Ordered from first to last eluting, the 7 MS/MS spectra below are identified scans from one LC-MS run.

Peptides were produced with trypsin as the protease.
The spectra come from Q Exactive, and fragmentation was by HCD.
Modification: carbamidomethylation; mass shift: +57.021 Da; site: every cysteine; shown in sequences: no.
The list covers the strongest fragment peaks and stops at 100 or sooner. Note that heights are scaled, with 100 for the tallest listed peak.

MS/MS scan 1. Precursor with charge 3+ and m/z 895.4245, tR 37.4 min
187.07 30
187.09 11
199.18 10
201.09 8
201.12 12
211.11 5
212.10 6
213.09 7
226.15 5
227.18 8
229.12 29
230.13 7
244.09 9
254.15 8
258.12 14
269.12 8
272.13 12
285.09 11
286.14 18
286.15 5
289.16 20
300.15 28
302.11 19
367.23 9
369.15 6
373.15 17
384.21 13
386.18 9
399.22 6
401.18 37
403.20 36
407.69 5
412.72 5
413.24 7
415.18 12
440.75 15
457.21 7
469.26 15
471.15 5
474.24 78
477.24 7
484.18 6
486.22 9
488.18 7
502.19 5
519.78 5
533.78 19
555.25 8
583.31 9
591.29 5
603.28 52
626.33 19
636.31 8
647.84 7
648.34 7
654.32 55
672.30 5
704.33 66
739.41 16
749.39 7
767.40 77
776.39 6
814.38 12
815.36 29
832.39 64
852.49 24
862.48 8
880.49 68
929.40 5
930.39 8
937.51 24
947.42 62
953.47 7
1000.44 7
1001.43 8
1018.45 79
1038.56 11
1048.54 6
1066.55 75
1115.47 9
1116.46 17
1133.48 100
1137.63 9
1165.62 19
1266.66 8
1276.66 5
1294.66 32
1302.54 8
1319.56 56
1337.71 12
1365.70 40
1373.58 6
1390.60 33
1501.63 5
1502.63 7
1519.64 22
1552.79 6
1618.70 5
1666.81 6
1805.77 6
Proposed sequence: ERDPGVLIGEVEAWDADQTEANNR
Chance of being right: 99%
Identified fragments:
internal GE: 187.07
internal LI-CO: 199.18
internal EA: 201.09
internal EV-CO: 201.12
internal EV-H2O: 211.11
internal DP: 213.09
internal LI: 227.18
internal EV: 229.12
internal AW-CO: 230.13
internal DQ: 244.09
internal PGV: 254.15
internal AW: 258.12
b2-NH3: 269.12
y2-NH3: 272.13
internal GEV: 286.14
b2: 286.15
y2: 289.16
internal IGE: 300.15
internal WD: 302.11
internal PGVL: 367.23
internal AWD: 373.15
b7++: 384.21
y3-NH3: 386.18
internal IGEV: 399.22
b3: 401.18
y3: 403.20
y7-H2O++: 407.69
internal LIGE: 413.24
internal GEVE: 415.18
b8++: 440.75
y4-NH3: 457.21
b9++: 469.26
y4: 474.24
internal WDAD: 488.18
internal EAWD: 502.19
b10++: 533.78
b5: 555.25
b11++: 583.31
y5: 603.28
a6: 626.33
b6-H2O: 636.31
b12++: 647.84
b12++ 13C: 648.34
b6: 654.32
y6: 704.33
a7: 739.41
b7-H2O: 749.39
b7: 767.40
b14++: 776.39
y7-H2O: 814.38
y7-NH3: 815.36
y7: 832.39
a8: 852.49
b8-H2O: 862.48
b8: 880.49
y8-H2O: 929.40
y8-NH3: 930.39
b9: 937.51
y8: 947.42
y9-H2O: 1000.44
y9-NH3: 1001.43
y9: 1018.45
a10: 1038.56
b10-H2O: 1048.54
b10: 1066.55
y10-H2O: 1115.47
y10-NH3: 1116.46
y10: 1133.48
a11: 1137.63
b11: 1165.62
b12-H2O: 1276.66
b12: 1294.66
y11-NH3: 1302.54
y11: 1319.56
a13: 1337.71
b13: 1365.70
y12-NH3: 1373.58
y12: 1390.60
y13-H2O: 1501.63
y13-H2O 13C: 1502.63
y13: 1519.64
y14: 1618.70
b15: 1666.81

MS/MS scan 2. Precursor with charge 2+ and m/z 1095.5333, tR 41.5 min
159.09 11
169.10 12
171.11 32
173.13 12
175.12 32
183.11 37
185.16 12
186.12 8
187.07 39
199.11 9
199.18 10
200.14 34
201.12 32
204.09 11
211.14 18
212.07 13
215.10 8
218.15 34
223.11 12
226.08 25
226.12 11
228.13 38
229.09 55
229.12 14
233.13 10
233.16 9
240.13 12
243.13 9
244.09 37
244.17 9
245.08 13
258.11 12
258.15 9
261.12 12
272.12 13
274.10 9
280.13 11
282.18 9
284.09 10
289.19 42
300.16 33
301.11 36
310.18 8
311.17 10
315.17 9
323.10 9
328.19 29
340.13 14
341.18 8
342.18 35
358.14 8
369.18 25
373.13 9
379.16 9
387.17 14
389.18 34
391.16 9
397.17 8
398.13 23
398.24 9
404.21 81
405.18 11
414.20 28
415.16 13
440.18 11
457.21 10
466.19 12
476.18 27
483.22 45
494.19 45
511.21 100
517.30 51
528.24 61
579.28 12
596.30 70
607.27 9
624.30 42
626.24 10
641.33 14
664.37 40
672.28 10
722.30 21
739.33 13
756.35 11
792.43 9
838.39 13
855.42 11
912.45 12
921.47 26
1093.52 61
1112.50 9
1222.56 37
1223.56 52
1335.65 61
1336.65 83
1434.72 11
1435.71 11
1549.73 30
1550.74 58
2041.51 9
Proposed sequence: LGENNIDVLEGDEQFIDAAK
Chance of being right: 99%
Identified fragments:
b2: 171.11
y2-H2O: 200.14
y2-NH3: 201.12
y2: 218.15
internal DAA: 258.11
y3: 289.19
b3: 300.16
internal GEN: 301.11
internal IDV: 328.19
internal ENN-H2O: 340.13
internal NNI: 342.18
internal ENN: 358.14
internal DEQ: 373.13
internal EQF-H2O: 387.17
b4-NH3: 397.17
y4: 404.21
internal EQF: 405.18
b4: 414.20
internal GENN: 415.16
internal NNID: 457.21
b5-NH3: 511.21
y5: 517.30
b5: 528.24
b6-NH3: 624.30
b6: 641.33
y6: 664.37
b7-NH3: 739.33
b7: 756.35
y7: 792.43
b8-NH3: 838.39
b8: 855.42
y8: 921.47
y10: 1093.52
y11: 1222.56
y11 13C: 1223.56
y12: 1335.65
y12 13C: 1336.65
y13: 1434.72
y14: 1549.73

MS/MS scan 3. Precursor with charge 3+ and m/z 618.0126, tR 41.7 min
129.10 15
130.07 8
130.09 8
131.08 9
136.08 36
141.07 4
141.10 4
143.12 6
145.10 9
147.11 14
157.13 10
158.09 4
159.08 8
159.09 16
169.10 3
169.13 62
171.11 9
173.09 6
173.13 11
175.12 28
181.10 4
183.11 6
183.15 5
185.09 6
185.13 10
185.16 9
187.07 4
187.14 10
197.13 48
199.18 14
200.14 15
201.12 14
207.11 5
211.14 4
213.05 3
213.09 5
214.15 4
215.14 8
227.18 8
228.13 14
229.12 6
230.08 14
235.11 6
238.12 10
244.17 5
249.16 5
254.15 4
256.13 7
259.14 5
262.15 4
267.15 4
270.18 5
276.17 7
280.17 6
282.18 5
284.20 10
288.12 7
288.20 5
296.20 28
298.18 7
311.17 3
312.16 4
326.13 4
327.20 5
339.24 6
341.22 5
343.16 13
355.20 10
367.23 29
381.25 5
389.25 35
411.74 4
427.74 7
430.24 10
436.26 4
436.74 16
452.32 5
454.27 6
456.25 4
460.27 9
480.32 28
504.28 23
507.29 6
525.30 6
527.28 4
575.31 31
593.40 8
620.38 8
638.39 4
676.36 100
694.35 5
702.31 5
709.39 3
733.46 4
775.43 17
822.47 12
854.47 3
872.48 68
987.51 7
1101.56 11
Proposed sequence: GTPVVALINDPVTADLTR
Chance of being right: 99%
Identified fragments:
a2: 131.08
b2-H2O: 141.07
internal VA-CO: 143.12
internal TA-CO: 145.10
internal AL-CO: 157.13
y1-NH3: 158.09
b2: 159.08
internal PV-CO: 169.13
internal VA: 171.11
internal TA: 173.09
internal VT-CO: 173.13
y1: 175.12
internal VT-H2O: 183.11
internal DP-CO: 185.09
internal AL: 185.13
internal AD: 187.07
internal LT-CO: 187.14
internal PV: 197.13
internal LI-CO: 199.18
internal VT: 201.12
internal DP: 213.09
internal LT: 215.14
internal LI: 227.18
a3: 228.13
internal DL: 229.12
internal ND: 230.08
b3-H2O: 238.12
b3: 256.13
y2-NH3: 259.14
internal VVA: 270.18
y2: 276.17
internal TPV-H2O: 280.17
internal VAL: 284.20
internal TAD: 288.12
internal PVV: 296.20
internal TPV: 298.18
internal DPV: 312.16
a4: 327.20
internal LIN: 341.22
internal IND: 343.16
b4: 355.20
internal PVVA: 367.23
y3: 389.25
y8-H2O++: 427.74
b5-H2O: 436.26
y8++: 436.74
b5: 454.27
internal LIND: 456.25
internal PVVAL: 480.32
y4: 504.28
b6-H2O: 507.29
b6: 525.30
y5: 575.31
internal PVVALI: 593.40
b7-H2O: 620.38
b7: 638.39
y6: 676.36
b8-H2O: 733.46
y7: 775.43
y8-H2O: 854.47
y8: 872.48
y9: 987.51
y10: 1101.56

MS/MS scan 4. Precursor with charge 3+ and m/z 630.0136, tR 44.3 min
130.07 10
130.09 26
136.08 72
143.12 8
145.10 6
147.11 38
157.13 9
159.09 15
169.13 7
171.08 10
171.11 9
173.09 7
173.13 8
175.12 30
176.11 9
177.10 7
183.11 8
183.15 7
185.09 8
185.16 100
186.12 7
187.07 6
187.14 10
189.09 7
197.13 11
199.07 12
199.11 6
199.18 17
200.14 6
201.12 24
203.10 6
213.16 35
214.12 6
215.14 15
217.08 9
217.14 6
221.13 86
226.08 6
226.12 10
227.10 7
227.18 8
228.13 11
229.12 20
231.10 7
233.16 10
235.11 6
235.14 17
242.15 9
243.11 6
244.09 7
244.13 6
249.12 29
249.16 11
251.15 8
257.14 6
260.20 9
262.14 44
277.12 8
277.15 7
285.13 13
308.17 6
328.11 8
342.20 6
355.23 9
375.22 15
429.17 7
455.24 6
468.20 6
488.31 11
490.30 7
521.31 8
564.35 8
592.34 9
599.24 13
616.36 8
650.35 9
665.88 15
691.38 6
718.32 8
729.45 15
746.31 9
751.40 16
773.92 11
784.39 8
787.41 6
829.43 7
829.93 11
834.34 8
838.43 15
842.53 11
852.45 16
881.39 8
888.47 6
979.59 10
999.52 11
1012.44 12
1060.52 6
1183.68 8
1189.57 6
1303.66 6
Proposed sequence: IVESEFGFHIIQLIDK
Chance of being right: 99%
Identified fragments:
y1-NH3: 130.09
y1: 147.11
a2: 185.16
b2: 213.16
y2-H2O: 244.13
y2: 262.14
b3: 342.20
internal IIQ: 355.23
y3: 375.22
internal GFHI: 455.24
y4: 488.31
y8++: 490.30
y10++: 592.34
y5: 616.36
y11++: 665.88
y6: 729.45
y13++: 773.92
y14-H2O++: 829.43
y14-H2O++ 13C: 829.93
y14++: 838.43
y7: 842.53
y8: 979.59
y10: 1183.68

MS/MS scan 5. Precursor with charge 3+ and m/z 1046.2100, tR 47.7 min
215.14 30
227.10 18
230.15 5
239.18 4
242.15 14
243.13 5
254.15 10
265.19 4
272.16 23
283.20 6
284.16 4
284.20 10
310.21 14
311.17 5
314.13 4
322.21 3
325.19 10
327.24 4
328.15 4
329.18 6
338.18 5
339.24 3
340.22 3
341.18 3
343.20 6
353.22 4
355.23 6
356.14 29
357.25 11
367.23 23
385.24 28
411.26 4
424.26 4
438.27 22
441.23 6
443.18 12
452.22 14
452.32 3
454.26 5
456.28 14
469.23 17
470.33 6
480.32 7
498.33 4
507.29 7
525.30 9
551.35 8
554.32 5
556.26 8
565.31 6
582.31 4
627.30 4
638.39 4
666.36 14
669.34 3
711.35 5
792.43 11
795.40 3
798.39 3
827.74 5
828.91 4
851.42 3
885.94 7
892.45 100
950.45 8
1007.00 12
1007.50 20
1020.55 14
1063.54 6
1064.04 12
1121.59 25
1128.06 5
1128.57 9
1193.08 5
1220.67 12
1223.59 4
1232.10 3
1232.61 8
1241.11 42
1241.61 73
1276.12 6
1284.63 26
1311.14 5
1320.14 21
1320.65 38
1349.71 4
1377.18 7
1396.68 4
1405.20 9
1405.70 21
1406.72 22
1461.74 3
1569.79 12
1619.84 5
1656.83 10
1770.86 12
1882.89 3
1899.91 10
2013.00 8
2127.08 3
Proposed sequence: ITIGLASPEEILENSYGEVTKPETINYR
Chance of being right: 99%
Identified fragments:
b2: 215.14
internal PE: 227.10
internal TK: 230.15
internal GLA: 242.15
internal EI: 243.13
internal TIG-H2O: 254.15
internal TIG: 272.16
internal IGL: 284.20
b3-H2O: 310.21
internal TIN-H2O: 311.17
internal SPE: 314.13
internal PET: 328.15
internal TIN: 329.18
y2: 338.18
internal IGLA: 355.23
internal PEE: 356.14
a4: 357.25
b4-H2O: 367.23
b4: 385.24
internal PETI: 441.23
internal SPEE: 443.18
y3: 452.22
internal PEEI: 469.23
a5: 470.33
b5-H2O: 480.32
b5: 498.33
b6-H2O: 551.35
y4: 565.31
internal PEEIL: 582.31
b7-H2O: 638.39
y5: 666.36
internal PEEILE: 711.35
y6: 795.40
y14++: 828.91
y15++: 885.94
y7: 892.45
y16++: 950.45
y17++: 1007.00
y17++ 13C: 1007.50
y8: 1020.55
y18++: 1063.54
y18++ 13C: 1064.04
y9: 1121.59
y19++: 1128.06
y19++ 13C: 1128.57
y10: 1220.67
y21-H2O++: 1232.10
y21-NH3++: 1232.61
y21++: 1241.11
y21++ 13C: 1241.61
y22-NH3++: 1276.12
y22++: 1284.63
y23-H2O++: 1311.14
y23++: 1320.14
y23++ 13C: 1320.65
y11: 1349.71
y25-NH3++: 1396.68
y25++: 1405.20
y25++ 13C: 1405.70
y12: 1406.72
y26++: 1461.74
y13: 1569.79
y14: 1656.83
y15: 1770.86
y16-NH3: 1882.89
y16: 1899.91
y17: 2013.00

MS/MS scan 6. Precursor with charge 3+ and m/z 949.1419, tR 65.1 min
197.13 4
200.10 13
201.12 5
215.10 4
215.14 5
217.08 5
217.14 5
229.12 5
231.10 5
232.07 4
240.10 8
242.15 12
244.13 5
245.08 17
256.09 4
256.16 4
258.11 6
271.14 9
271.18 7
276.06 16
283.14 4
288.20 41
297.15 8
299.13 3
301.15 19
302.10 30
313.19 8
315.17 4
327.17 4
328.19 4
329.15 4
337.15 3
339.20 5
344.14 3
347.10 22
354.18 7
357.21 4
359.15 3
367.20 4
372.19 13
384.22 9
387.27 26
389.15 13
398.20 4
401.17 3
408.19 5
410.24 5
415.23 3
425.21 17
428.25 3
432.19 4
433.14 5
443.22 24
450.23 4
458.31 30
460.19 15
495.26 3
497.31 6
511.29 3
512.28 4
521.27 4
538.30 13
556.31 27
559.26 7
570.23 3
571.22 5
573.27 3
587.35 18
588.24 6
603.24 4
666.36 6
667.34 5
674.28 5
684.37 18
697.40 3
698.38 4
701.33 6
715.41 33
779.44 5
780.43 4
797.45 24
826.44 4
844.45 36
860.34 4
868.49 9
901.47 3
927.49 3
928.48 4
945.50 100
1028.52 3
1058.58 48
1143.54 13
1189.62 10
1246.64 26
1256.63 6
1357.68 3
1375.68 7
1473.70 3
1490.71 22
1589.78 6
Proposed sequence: TAQAALQIACDLVDEGMITEQEAVLR
Chance of being right: 99%
Identified fragments:
internal IT-H2O: 197.13
internal AQ: 200.10
internal DL-CO: 201.12
internal VD: 215.10
internal IT: 215.14
internal DE-CO: 217.08
internal DL: 229.12
internal TE: 231.10
internal AC: 232.07
internal EQ-H2O: 240.10
internal LQ: 242.15
internal DE: 245.08
internal AAL: 256.16
internal EQ: 258.11
internal AQA: 271.14
y2-NH3: 271.18
internal CD: 276.06
b3-H2O: 283.14
y2: 288.20
b3: 301.15
internal DEG: 302.10
internal ALQ: 313.19
internal DLV: 328.19
internal QEA: 329.15
internal VDE: 344.14
internal ACD: 347.10
b4-H2O: 354.18
internal TEQ: 359.15
b4: 372.19
internal QAAL: 384.22
y3: 387.27
internal CDL: 389.15
internal VDEG: 401.17
a5: 415.23
b5-H2O: 425.21
internal DEGM: 433.14
b5: 443.22
y4: 458.31
internal IACD: 460.19
b6-H2O: 538.30
b6: 556.31
y5: 587.35
b7-H2O: 666.36
b7-NH3: 667.34
b7: 684.37
y6-H2O: 697.40
y6-NH3: 698.38
y6: 715.41
b8-H2O: 779.44
b8-NH3: 780.43
b8: 797.45
y7-H2O: 826.44
y7: 844.45
b9: 868.49
y8-H2O: 927.49
y8-NH3: 928.48
y8: 945.50
b10: 1028.52
y9: 1058.58
b11: 1143.54
y10: 1189.62
y11: 1246.64
b12: 1256.63
y12-H2O: 1357.68
y12: 1375.68
y13: 1490.71
y14: 1589.78

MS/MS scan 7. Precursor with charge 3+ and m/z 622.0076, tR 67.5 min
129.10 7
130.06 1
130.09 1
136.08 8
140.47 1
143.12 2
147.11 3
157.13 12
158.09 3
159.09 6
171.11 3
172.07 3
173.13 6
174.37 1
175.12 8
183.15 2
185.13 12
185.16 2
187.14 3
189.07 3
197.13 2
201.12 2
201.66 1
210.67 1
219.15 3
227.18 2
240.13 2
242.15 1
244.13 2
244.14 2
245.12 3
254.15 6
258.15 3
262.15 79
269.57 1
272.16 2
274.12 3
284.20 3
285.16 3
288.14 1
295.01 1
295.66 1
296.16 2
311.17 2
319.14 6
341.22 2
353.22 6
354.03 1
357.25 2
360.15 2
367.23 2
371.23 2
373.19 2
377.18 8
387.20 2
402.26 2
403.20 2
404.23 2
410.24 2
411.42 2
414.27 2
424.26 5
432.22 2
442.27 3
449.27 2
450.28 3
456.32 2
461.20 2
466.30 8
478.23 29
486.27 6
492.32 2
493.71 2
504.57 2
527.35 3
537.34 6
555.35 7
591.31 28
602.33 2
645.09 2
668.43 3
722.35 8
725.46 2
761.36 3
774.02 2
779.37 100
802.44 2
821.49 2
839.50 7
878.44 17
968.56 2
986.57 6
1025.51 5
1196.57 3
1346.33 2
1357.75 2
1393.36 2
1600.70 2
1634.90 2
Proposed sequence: LASLGLLGNFVGMLTDSR
Chance of being right: 99%
Identified fragments:
internal LG-CO: 143.12
a2: 157.13
y1-NH3: 158.09
internal LG: 171.11
internal GN: 172.07
internal SL-CO: 173.13
y1: 175.12
b2: 185.13
internal GM: 189.07
internal SL: 201.12
internal LL: 227.18
internal SLG-H2O: 240.13
y2-H2O: 244.14
y2-NH3: 245.12
b3-H2O: 254.15
internal SLG: 258.15
y2: 262.15
b3: 272.16
internal LGL: 284.20
internal LGN: 285.16
internal VGM: 288.14
y5++: 296.16
internal GNF: 319.14
internal GLLG: 341.22
y3-NH3: 360.15
b4-H2O: 367.23
internal SLGL: 371.23
y3: 377.18
internal GMLT: 403.20
a5: 414.27
b5-H2O: 424.26
internal LGNF: 432.22
b5: 442.27
y4-NH3: 461.20
y4: 478.23
a6: 527.35
b6-H2O: 537.34
b6: 555.35
y5: 591.31
b7: 668.43
y6: 722.35
b8: 725.46
y7-H2O: 761.36
y7: 779.37
b9-H2O: 821.49
b9: 839.50
y8: 878.44
b10-H2O: 968.56
b10: 986.57
y9: 1025.51
y11: 1196.57